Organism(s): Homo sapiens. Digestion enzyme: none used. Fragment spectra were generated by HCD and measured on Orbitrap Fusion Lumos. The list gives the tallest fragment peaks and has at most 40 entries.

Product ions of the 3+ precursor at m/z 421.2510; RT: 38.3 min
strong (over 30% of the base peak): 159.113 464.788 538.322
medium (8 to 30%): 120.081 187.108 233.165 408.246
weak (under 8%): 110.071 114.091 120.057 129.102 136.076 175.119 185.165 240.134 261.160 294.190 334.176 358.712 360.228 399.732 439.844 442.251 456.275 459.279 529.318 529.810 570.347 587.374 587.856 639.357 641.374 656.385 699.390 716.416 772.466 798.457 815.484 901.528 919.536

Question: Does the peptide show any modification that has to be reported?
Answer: No reportable modification.

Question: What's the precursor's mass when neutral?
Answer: It is 1260.731 Da, since (m/z − 1.00728) × 3 gives that value.

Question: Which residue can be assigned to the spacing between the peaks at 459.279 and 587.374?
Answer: With a residue mass of 128.095, lysine (K) matches the gap of 128.095.

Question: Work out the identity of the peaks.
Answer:
y1	175.119
y4	459.279
y5	587.374
y5^2+	294.190
y6	716.416
y6^2+	358.712
y7	815.484
y7^2+	408.246
y8^2+	464.788
y9^2+	538.322
y10^2+	587.856
b2	187.108
b3	334.176
y4-NH3	442.251
y5-NH3	570.347
y6-NH3	699.390
y7-NH3	798.457
y7-NH3^2+	399.732
y8-NH3^2+	456.275
y9-H2O^2+	529.318
y9-NH3^2+	529.810
a2	159.113
internal-FL-CO	233.165
internal-FL	261.160
internal-VFL	360.228
imm F	120.081

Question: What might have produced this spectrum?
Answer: SVFLVEKAGRR
Confidence: confident